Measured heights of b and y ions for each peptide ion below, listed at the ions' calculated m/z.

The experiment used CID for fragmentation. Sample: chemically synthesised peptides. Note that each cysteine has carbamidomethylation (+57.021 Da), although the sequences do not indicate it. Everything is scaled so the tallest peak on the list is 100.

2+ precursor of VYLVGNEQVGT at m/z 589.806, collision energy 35
177.0870 1 y2
263.1390 69 b2
276.1554 2 y3
376.2231 86 b3
404.2140 4 y4
475.2915 100 b4
532.3130 17 b5
533.2566 14 y5
646.3559 19 b6
647.2995 7 y6
704.3210 33 y7
775.3985 10 b7
803.3893 16 y8
903.4570 14 b8
916.4734 16 y9
1002.5255 34 b9
1059.5470 5 b10
1079.5367 1 y10

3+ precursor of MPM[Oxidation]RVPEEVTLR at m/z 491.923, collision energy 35
175.1190 1 y1
195.1290 1 y3 2+
229.1005 1 b2
244.6632 1 y4 2+
266.6222 1 b4 2+
288.2030 2 y2
309.1845 1 y5 2+
316.1564 9 b5 2+
364.6827 2 b6 2+
376.1359 1 b3
389.2507 6 y3
422.2322 12 y7 2+
429.2040 8 b7 2+
488.3191 3 y4
532.2371 1 b4
543.2595 4 b9 2+
549.8170 7 y9 2+
593.7834 1 b10 2+
617.3617 8 y5
623.3347 32 y10 2+
631.3054 7 b5
650.3254 1 b11 2+
671.8610 100 y11 2+
728.3582 1 b6
746.4043 2 y6
843.4570 10 y7
857.4008 1 b7
942.5255 1 y8
986.4434 1 b8

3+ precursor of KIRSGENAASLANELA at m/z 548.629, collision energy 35
199.6473 1 b3 2+
203.1390 2 y2
242.1863 1 b2
243.1634 1 b4 2+
332.1816 1 y3
336.1954 1 b6 2+
393.2169 1 b7 2+
398.2874 1 b3
446.2245 1 y4
464.2540 3 b9 2+
485.3195 1 b4
517.2617 1 y5
542.3409 1 b5
564.3120 2 b11 2+
599.8306 3 b12 2+
630.3457 1 y6
656.8521 4 b13 2+
671.3835 1 b6
701.8497 2 y14 2+
717.3777 1 y7
721.3734 100 b14 2+
758.3917 4 y15 2+
777.9153 18 b15 2+
785.4265 1 b7
788.4149 1 y8
856.4636 1 b8
859.4520 1 y9
927.5007 1 b9
973.4949 1 y10
1246.5909 1 y13

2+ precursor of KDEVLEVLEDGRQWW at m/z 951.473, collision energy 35
373.1718 3 b3
391.1765 4 y2
407.2213 1 b7 2+
472.2402 7 b4
519.2350 1 y3
528.2846 2 b9 2+
545.2593 1 y8 2+
585.3243 14 b5
614.3088 1 b11 2+
659.3148 1 y10 2+
675.3362 7 y4
692.3594 3 b12 2+
714.3668 20 b6
732.3576 91 y5
756.3887 20 b13 2+
765.3910 1 y12 2+
813.4352 38 b7
847.3846 49 y6
849.4283 100 b14 2+
887.4258 1 y14 2+
926.5193 33 b8
976.4272 57 y7
1055.5619 22 b9
1089.5112 95 y8
1170.5889 48 b10
1188.5796 60 y9
1227.6104 5 b11
1317.6222 46 y10
1383.7114 16 b12
1430.7063 34 y11
1511.7700 11 b13
1529.7747 7 y12
1658.8173 9 y13
1697.8494 1 b14
1773.8442 7 y14

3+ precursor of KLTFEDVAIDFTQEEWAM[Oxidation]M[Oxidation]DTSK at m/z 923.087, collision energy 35
299.1311 1 y5 2+
310.1761 2 b5 2+
335.1925 3 y3
343.2340 1 b3
372.6488 1 y6 2+
408.1673 1 y7 2+
417.2238 1 b7 2+
450.2195 4 y4
490.3024 1 b4
501.2070 10 y8 2+
509.2844 1 b9 2+
565.7283 1 y9 2+
597.2549 8 y5
619.3450 1 b5
630.2496 3 y10 2+
640.3321 2 b11 2+
694.2789 3 y11 2+
734.3719 11 b6
744.2903 24 y6
754.8852 1 b13 2+
815.3274 28 y7
818.3369 7 y13 2+
819.4065 12 b14 2+
833.4404 58 b7
883.9278 13 b15 2+
904.4775 100 b8
967.9109 6 y16 2+
976.9675 5 b16 2+
1001.4067 19 y8
1012.4860 9 b17 2+
1017.4452 12 y17 2+
1017.5615 12 b9
1074.9586 1 y18 2+
1086.0037 2 b18 2+
1130.4492 12 y9
1132.5885 6 b10
1139.4800 3 y19 2+
1159.5214 5 b19 2+
1217.0349 10 b20 2+
1259.4918 9 y10
1263.5380 8 y21 2+
1267.5587 9 b21 2+
1279.6569 5 b11
1311.0747 4 b22 2+
1380.7046 3 b12
1387.5504 2 y11
1488.5981 1 y12
1508.7632 1 b13
1635.6665 1 y13
1750.6935 1 y14
1766.8483 1 b15
1934.8147 1 y16

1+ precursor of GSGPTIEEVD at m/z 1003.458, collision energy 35
299.1350 1 b4
362.1558 1 y3
400.1827 1 b5
491.1984 2 y4
513.2667 17 b6
604.2825 5 y5
642.3093 9 b7
705.3301 6 y6
771.3519 22 b8
802.3829 10 y7
859.4044 27 y8
870.4203 100 b9
946.4364 1 y9